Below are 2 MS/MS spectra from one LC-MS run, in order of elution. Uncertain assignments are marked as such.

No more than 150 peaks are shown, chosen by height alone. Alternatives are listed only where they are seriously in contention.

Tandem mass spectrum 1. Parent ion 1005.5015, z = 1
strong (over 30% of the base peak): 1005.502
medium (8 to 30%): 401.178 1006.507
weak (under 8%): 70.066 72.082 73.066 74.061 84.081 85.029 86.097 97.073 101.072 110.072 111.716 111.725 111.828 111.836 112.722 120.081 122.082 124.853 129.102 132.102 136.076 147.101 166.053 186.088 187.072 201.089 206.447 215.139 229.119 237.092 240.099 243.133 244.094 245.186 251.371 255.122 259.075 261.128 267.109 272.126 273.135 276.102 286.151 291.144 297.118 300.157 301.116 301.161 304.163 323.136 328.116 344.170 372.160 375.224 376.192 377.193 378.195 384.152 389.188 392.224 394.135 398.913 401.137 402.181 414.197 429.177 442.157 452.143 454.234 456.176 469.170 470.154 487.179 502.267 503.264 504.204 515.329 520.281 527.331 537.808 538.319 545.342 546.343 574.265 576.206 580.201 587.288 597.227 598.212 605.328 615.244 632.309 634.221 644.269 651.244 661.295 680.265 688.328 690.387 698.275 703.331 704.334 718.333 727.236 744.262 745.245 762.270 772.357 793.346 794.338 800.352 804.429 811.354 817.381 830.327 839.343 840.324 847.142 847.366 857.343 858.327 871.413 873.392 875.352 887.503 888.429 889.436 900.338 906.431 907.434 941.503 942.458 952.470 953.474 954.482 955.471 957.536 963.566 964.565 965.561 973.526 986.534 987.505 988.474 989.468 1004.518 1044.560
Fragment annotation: 70.066: P immonium, 72.082: V immonium, 136.076: Y immonium, 286.151: b_2, 401.178: b_3, 402.181: b_3 13C, 605.328: y_6, 644.269: b_5-NH3, 661.295: b_5, 800.352: b_7-NH3, 817.381: b_7, 888.429: b_8, 988.474: precursor-NH3, 1005.502: precursor, 1006.507: precursor 13C
Peptide candidates: {"REDPYGVAV": "probable"}
Source protein: Putative divalent cation/proton antiporter TMEM165 (TMEM165, Q9HC07)

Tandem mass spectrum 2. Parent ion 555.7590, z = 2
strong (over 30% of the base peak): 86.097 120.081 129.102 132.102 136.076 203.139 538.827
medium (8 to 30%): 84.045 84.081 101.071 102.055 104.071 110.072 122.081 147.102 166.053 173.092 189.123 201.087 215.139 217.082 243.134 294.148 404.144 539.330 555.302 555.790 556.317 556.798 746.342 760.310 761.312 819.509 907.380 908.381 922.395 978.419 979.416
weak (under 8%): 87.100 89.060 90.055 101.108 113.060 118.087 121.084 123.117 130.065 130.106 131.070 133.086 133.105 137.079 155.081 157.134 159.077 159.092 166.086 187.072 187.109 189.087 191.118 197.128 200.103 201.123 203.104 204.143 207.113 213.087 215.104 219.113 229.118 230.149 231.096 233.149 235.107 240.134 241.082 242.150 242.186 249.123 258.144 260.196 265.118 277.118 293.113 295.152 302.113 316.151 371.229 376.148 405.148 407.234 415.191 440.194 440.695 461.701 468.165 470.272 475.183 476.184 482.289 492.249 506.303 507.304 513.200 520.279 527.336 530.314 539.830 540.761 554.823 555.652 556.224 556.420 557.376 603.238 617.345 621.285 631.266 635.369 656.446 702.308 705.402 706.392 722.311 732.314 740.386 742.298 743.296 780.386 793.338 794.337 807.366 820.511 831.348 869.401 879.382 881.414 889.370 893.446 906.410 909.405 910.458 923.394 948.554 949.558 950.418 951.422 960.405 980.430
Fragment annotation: 84.045: E-H2O immonium, 84.081: K-NH3 immonium, 90.055: y_1, 101.108: K immonium, 102.055: E immonium, 136.076: Y immonium, 137.079: Y immonium 13C, 159.092: W immonium, 173.092: a_2, 189.123: y_2, 201.087: b_2, 461.701: b_7^2, 492.249: b_4, 621.285: b_5, 807.366: b_6, 922.395: b_7, 923.394: b_7 13C
Peptide candidates: {"AEKYEWDVA": "uncertain"}

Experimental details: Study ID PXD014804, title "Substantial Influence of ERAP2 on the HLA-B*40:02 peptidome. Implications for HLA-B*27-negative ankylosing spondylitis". The sample originates from Homo sapiens. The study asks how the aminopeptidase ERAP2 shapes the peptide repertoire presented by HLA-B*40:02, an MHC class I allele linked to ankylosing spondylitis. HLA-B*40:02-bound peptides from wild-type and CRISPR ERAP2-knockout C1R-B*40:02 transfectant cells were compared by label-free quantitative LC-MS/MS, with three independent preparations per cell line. Sample conditions: strain: HMy2.C1R transfected with HLA-B*40:02; material: B lymphoblastoid cells; extract: HLA class I-bound peptides (W6/32 immunoaffinity, acid elution). Sample preparation did not include digestion with a protease. Fragment spectra were generated by HCD and measured on Q Exactive.